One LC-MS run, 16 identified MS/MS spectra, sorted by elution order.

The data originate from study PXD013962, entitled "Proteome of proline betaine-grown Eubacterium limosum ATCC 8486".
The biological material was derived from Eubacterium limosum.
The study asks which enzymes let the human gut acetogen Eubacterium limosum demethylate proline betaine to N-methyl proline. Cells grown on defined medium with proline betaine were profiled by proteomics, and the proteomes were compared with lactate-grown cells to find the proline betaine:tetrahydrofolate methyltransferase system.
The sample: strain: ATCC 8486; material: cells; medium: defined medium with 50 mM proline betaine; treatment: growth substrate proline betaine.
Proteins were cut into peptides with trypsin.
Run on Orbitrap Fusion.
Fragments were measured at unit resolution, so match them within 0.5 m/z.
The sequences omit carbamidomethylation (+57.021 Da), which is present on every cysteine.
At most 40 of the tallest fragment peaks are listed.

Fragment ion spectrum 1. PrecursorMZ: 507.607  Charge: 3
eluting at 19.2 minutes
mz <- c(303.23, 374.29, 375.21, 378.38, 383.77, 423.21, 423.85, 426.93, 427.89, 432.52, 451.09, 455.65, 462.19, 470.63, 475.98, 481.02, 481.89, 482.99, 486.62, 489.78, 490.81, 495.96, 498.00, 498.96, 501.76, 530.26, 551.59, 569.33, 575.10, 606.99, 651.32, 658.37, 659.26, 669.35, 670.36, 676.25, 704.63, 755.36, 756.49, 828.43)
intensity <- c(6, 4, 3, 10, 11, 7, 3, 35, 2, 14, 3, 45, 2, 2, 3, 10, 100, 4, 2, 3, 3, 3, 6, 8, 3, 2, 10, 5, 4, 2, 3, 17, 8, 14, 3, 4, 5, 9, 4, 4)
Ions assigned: 462.19: y4+, 658.37: y6+, 755.36: y7+, 378.38: y7++, 426.93: y8++, 669.35: b7+, 383.77: b8++, 432.52: b9++, 481.02: b10++, 530.26: b11++, 659.26: y6+ isotope, 670.36: b7+ isotope, 756.49: y7+ isotope
ID: LGGKPESPPPVSEAR
How sure: 0.99
Modified residues: none
Elemental formula: C66H109N19O22
Bond coverage: 5 of 14
Residues the ladder does not order: L1-S7, S12-R15

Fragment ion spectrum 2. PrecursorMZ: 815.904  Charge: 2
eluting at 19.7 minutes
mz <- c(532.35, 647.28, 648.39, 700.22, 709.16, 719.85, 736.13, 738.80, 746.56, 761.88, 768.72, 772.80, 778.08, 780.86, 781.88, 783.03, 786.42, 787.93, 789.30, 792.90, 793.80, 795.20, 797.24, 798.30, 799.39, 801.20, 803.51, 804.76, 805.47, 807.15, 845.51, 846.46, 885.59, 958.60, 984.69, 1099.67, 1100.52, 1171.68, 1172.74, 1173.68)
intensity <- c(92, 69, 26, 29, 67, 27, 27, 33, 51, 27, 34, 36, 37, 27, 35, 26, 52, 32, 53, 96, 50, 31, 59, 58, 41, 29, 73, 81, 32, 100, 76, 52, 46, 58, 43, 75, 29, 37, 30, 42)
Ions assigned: 532.35: y5+, 647.28: y6+, 746.56: y7+, 845.51: y8+, 958.60: y9+, 1173.68: y11+, 709.16: y13++, 786.42: b7+, 885.59: b8+, 984.69: b9+, 1099.67: b10+, 700.22: y13-H2O++, 807.15: prec-H2O++, 648.39: y6+ isotope, 846.46: y8+ isotope, 1100.52: b10+ isotope
ID: VDKDNTIVVDGQGDR
How sure: 0.99
Modified residues: none
Elemental formula: C66H111N21O27
Bond coverage: 7 of 14
Residues the ladder does not order: V1-D2, K3-D4, N5-T6, G11-R15

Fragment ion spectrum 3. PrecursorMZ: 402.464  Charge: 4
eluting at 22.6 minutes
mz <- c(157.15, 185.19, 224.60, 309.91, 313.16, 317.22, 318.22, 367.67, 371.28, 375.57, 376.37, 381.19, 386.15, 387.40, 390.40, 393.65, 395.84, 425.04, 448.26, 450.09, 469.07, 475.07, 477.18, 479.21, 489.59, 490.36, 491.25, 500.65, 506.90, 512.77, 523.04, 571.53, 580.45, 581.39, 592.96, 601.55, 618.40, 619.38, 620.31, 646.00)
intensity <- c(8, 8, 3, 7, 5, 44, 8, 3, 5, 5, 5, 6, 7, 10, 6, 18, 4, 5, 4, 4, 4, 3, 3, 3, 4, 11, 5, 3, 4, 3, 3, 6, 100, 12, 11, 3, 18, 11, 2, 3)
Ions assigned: 317.22: y3+, 448.26: y4+, 185.19: b2+, 580.45: b11++, 646.00: b12++, 618.40: b6-H2O+, 157.15: a2+, 387.40: b7++ or b11+++
ID: ALHNTVHLASDMGIK
How sure: 0.99
Modified residues: none
Elemental formula: C69H115N21O21S
Bond coverage: 3 of 14
Residues the ladder does not order: A1-L2, H3-D11, G13-K15

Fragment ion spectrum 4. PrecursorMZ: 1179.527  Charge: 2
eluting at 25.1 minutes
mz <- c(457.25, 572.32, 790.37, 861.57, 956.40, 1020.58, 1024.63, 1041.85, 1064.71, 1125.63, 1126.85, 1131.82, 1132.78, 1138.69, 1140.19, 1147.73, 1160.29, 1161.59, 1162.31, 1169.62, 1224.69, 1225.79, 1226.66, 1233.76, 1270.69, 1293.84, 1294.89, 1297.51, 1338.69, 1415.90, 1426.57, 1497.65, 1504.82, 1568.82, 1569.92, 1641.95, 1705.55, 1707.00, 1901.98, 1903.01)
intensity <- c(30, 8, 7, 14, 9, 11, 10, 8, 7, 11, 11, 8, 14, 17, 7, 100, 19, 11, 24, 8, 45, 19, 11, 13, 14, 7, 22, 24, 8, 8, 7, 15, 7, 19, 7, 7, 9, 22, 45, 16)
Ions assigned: 457.25: y4+, 572.32: y5+, 1233.76: y11+, 1497.65: y13+, 1568.82: y14+, 790.37: b7+, 861.57: b8+, 1024.63: b9+, 1125.63: b10+, 1297.51: b12+, 1901.98: b17+, 1569.92: y14+ isotope, 1903.01: b17+ isotope
ID: GYMTTVHAYTGDQM[Oxidation]TLDGPQR
How sure: 0.90
Modified residues: oxidation on M14
Elemental formula: C99H152N28O35S2
Bond coverage: 7 of 20
Residues the ladder does not order: G1-H7, G11-D12, Q13-L16, G18-R21

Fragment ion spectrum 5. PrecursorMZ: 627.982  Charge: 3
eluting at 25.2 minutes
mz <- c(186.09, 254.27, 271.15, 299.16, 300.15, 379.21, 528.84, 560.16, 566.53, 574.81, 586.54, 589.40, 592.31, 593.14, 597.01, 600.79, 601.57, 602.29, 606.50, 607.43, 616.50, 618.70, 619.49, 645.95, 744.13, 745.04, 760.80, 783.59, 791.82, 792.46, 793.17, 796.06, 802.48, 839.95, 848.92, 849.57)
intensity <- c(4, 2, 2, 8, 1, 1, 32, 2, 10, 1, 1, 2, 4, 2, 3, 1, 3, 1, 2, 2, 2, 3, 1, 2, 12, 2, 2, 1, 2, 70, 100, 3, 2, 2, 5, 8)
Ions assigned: 645.95: y11++, 744.13: y13++, 792.46: y14++, 528.84: y14+++, 848.92: y15++, 566.53: y15+++, 186.09: b2+, 299.16: b3+, 592.31: b6+, 839.95: y15-H2O++, 271.15: a3+
ID: ANIPPVLHM[Oxidation]GSCVDISR
How sure: 0.90
Modified residues: oxidation on M9
Elemental formula: C79H132N24O25S2
Bond coverage: 4 of 16
Residues the ladder does not order: A1-N2, P5-V6, L7-R17

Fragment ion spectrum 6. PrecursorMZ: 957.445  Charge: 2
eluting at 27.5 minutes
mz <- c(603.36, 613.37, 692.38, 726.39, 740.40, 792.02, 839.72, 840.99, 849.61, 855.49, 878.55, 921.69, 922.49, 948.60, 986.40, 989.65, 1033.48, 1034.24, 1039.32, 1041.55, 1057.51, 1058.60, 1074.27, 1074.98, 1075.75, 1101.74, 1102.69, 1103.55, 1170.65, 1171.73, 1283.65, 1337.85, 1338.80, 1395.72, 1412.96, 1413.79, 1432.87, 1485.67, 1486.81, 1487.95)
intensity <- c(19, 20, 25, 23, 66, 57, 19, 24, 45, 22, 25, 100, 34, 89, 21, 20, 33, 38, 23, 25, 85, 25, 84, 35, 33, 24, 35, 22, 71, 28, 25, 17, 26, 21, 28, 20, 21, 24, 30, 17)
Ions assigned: 603.36: y5+, 740.40: y6+, 855.49: y7+, 986.40: y8+, 1057.51: y9+, 1170.65: y10+, 1283.65: y11+, 792.02: y14++, 849.61: y15++, 1395.72: y12-NH3+, 613.37: b6-H2O+, 726.39: b7-H2O+, 1041.55: b10-H2O+, 948.60: prec-H2O++, 1058.60: y9+ isotope, 1171.73: y10+ isotope
ID: SEDAVEIIAMDHSFHGR
How sure: 0.99
Modified residues: none
Elemental formula: C81H124N24O28S
Bond coverage: 9 of 16
Residues the ladder does not order: S1-E2, A4-E6, S13-R17

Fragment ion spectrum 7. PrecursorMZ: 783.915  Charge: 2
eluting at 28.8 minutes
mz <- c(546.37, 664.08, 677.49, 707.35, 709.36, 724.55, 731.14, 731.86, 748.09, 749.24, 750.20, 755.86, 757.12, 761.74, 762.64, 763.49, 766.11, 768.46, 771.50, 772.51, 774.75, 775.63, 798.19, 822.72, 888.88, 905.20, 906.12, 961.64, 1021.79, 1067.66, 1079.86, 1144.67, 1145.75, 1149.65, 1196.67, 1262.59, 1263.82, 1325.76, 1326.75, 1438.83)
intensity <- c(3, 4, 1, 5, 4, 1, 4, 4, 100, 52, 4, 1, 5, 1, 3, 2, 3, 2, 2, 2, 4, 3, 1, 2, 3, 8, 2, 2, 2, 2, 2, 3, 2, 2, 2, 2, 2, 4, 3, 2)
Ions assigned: 546.37: y6+, 709.36: y7+, 822.72: y8+, 1196.67: y11+, 1325.76: y12+, 1438.83: y13+, 1149.65: b10+, 1262.59: b11+, 1326.75: y12+ isotope
ID: KLEEMNLYGAITGK
How sure: 0.90
Modified residues: none
Elemental formula: C69H115N17O22S
Bond coverage: 8 of 13
Residues the ladder does not order: E4-N6, G9-A10, T12-K14

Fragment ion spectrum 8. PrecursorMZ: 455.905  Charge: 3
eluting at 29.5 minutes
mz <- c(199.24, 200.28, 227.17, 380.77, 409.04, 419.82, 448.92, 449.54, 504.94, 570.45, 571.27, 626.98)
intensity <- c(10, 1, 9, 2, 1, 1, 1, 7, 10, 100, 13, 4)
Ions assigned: 504.94: y8++, 570.45: y9++, 626.98: y10++, 227.17: b2+, 199.24: a2+
ID: LIMGISHYFER
How sure: 0.90
Modified residues: none
Elemental formula: C63H96N16O16S
Bond coverage: 3 of 10
Residues the ladder does not order: G4-R11

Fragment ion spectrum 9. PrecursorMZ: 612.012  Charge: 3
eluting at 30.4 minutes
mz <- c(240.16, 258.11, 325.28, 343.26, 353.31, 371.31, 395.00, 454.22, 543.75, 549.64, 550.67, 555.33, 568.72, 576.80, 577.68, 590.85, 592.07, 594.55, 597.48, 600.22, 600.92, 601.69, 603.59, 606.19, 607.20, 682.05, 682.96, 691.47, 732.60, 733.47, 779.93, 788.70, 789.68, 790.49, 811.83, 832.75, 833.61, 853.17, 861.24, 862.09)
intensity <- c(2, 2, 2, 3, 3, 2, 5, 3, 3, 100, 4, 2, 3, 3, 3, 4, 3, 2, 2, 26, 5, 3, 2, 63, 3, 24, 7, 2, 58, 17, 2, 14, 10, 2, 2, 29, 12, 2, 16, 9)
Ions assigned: 691.47: y7+, 682.05: y13++, 732.60: y14++, 832.75: y16++, 861.24: y17++, 258.11: b3+, 371.31: b4+, 240.16: b3-H2O+, 353.31: b4-H2O+, 454.22: b5-H2O+, 788.70: y8+ or y15++, 606.19: prec-H2O+++
ID: LGSLTFNNAKPAVLFGGK
How sure: 0.90
Modified residues: none
Elemental formula: C85H136N22O23
Bond coverage: 6 of 17
Residues the ladder does not order: F6-P11, A12-K18

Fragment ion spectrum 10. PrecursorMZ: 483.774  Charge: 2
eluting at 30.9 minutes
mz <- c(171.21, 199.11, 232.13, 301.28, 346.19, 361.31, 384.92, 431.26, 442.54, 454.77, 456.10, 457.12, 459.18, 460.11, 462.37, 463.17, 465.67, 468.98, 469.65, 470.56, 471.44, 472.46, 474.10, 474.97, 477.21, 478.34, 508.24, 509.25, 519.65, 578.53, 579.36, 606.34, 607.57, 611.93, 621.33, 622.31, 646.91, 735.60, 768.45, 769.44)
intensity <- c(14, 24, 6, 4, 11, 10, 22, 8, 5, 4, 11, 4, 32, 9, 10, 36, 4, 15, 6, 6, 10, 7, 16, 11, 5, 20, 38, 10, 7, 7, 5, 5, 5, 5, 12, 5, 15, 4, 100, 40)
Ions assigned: 232.13: y2+, 361.31: y3+, 508.24: y4+, 621.33: y5+, 768.45: y6+, 384.92: y6++, 199.11: b2+, 346.19: b3+, 459.18: b4+, 606.34: b5+, 171.21: a2+, 431.26: a4+, 460.11: b4+ isotope, 509.25: y4+ isotope, 622.31: y5+ isotope, 769.44: y6+ isotope
ID: VVFLFEGR
How sure: 0.99
Modified residues: none
Elemental formula: C47H71N11O11
Bond coverage: 5 of 7
Residues the ladder does not order: G7-R8

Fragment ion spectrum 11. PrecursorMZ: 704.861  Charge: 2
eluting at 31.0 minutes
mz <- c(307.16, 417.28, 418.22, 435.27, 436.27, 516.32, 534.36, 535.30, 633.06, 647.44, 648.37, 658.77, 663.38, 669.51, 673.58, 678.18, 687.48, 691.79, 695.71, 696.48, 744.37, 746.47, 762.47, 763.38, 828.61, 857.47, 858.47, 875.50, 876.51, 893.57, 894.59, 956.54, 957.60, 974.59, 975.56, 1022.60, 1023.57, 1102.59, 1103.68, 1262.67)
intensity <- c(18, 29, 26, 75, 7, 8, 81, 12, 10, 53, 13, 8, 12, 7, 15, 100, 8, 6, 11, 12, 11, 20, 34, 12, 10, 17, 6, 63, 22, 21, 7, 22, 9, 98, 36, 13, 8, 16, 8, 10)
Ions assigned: 307.16: y2+, 435.27: y3+, 534.36: y4+, 647.44: y5+, 746.47: y6+, 893.57: y7+, 1022.60: y8+, 633.06: y10++, 516.32: b5+, 663.38: b6+, 762.47: b7+, 875.50: b8+, 974.59: b9+, 1102.59: b10+, 1262.67: b11+, 417.28: y3-H2O+, 744.37: b7-H2O+, 857.47: b8-H2O+, 956.54: b9-H2O+, 436.27: y3+ isotope, 535.30: y4+ isotope, 648.37: y5+ isotope, 763.38: b7+ isotope, 894.59: y7+ isotope, 957.60: b9-H2O+ isotope, 975.56: b9+ isotope, 1023.57: y8+ isotope, 1103.68: b10+ isotope
ID: GSLEEFVLVQCK
How sure: 0.99
Modified residues: only the fixed ones
Elemental formula: C62H101N15O20S
Bond coverage: 9 of 11
Residues the ladder does not order: G1-S2, L3-E4

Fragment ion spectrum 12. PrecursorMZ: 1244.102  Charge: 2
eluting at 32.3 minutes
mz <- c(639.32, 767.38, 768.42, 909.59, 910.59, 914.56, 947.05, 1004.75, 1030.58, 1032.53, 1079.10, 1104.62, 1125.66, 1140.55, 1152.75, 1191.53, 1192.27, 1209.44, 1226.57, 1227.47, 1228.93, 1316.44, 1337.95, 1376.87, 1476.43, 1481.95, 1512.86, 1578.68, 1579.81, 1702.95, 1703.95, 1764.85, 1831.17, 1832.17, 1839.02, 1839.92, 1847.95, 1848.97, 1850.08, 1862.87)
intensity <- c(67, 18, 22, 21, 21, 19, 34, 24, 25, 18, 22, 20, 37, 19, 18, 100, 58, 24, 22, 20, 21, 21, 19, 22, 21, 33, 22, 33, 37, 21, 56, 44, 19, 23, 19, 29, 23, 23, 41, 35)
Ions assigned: 639.32: y5+, 767.38: y6+, 914.56: y7+, 1191.53: y9+, 1578.68: y13+, 1862.87: y16+, 909.59: b9+, 1579.81: y13+ isotope
ID: LLNANVVNASDGQNYFQPYMTK
How sure: 0.90
Modified residues: none
Elemental formula: C110H167N29O35S
Bond coverage: 6 of 21
Residues the ladder does not order: L1-V6, V7-A9, S10-Q13, N14-Y15, P18-K22

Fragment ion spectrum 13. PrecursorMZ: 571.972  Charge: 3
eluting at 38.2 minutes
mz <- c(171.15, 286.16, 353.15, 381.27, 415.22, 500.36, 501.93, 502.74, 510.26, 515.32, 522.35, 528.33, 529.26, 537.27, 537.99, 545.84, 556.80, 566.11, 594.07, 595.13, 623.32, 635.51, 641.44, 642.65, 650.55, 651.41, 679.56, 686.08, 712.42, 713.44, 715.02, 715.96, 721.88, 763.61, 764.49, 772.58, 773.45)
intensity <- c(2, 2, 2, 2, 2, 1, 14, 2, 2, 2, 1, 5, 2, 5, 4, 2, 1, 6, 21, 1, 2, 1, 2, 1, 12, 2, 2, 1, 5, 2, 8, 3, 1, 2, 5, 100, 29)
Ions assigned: 501.93: y9++, 537.27: y10++, 594.07: y11++, 650.55: y12++, 715.02: y13++, 772.58: y14++, 515.32: y14+++, 528.33: b5+, 712.42: b7+, 566.11: prec-H2O+++, 529.26: b5+ isotope, 713.44: b7+ isotope
ID: GIDEIIAGIEEAAEKR
How sure: 0.90
Modified residues: none
Elemental formula: C73H124N20O27
Bond coverage: 6 of 15
Residues the ladder does not order: G1-I2, G8-R16

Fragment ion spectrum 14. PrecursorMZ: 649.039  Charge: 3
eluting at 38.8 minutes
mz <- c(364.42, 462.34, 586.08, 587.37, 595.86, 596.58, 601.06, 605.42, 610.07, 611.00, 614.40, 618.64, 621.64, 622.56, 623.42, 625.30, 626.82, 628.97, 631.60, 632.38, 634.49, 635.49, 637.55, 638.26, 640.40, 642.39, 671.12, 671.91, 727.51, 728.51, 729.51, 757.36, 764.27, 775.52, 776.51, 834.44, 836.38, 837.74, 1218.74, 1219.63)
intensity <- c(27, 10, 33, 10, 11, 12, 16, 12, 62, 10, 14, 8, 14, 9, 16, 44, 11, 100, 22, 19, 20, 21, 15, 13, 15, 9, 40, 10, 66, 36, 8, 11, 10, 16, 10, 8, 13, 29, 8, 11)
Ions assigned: 727.51: y7+, 364.42: y7++, 586.08: y11++, 635.49: y12++, 671.12: y13++, 764.27: y15++, 837.74: y16++, 605.42: b6+, 775.52: b8+, 1218.74: b12+, 610.07: b12++, 587.37: b6-H2O+, 601.06: b12-H2O++, 728.51: y7+ isotope, 776.51: b8+ isotope
ID: GTIFSVAVSENIPVLTGLK
How sure: 0.90
Modified residues: none
Elemental formula: C89H149N21O27
Bond coverage: 6 of 18
Residues the ladder does not order: G1-I3, S5-V6, S9-I12, P13-K19

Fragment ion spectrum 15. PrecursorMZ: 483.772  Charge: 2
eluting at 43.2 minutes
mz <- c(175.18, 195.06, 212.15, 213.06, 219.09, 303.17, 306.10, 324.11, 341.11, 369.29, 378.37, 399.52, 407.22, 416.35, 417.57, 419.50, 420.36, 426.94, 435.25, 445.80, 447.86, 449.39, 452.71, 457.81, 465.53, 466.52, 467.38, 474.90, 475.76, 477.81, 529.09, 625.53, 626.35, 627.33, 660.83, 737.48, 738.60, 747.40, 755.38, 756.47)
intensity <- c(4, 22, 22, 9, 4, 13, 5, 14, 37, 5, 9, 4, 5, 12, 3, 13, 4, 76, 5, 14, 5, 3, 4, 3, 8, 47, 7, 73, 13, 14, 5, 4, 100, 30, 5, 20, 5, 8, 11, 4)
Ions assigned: 175.18: y1+, 303.17: y2+, 416.35: y3+, 626.35: y5+, 755.38: y6+, 378.37: y6++, 426.94: y7++, 212.15: b2+, 341.11: b3+, 737.48: y6-H2O+, 195.06: b2-NH3+, 324.11: b3-NH3+, 474.90: prec-H2O++, 627.33: y5+ isotope, 738.60: y6-H2O+ isotope, 756.47: y6+ isotope
ID: NPEPILQR
How sure: 0.99
Modified residues: none
Elemental formula: C42H71N13O13
Bond coverage: 6 of 7
Residues the ladder does not order: P4-I5

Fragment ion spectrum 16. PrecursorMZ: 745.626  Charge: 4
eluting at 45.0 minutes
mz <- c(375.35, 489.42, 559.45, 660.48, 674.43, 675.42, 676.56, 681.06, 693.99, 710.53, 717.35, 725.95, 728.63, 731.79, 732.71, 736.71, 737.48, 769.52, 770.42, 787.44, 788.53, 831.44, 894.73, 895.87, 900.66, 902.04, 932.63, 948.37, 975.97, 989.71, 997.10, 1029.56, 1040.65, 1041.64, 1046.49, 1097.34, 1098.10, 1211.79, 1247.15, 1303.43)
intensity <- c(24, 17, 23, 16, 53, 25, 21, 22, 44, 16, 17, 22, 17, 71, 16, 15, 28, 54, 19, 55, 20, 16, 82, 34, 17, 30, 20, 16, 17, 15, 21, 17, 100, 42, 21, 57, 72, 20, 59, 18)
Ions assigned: 375.35: y3+, 559.45: y5+, 674.43: y6+, 787.44: y7+, 900.66: y8+, 1029.56: y9+, 975.97: b17++, 1040.65: b18++, 1097.34: b19++, 1303.43: b23++, 489.42: a5+, 894.73: b16++ or y23+++, 675.42: y6+ isotope, 788.53: y7+ isotope
ID: ANIFAERPSEDEISDIYELIDAIVEK
How sure: 0.90
Modified residues: none
Elemental formula: C132H207N31O47
Bond coverage: 6 of 25
Residues the ladder does not order: A1-Y17, A22-I23, V24-K26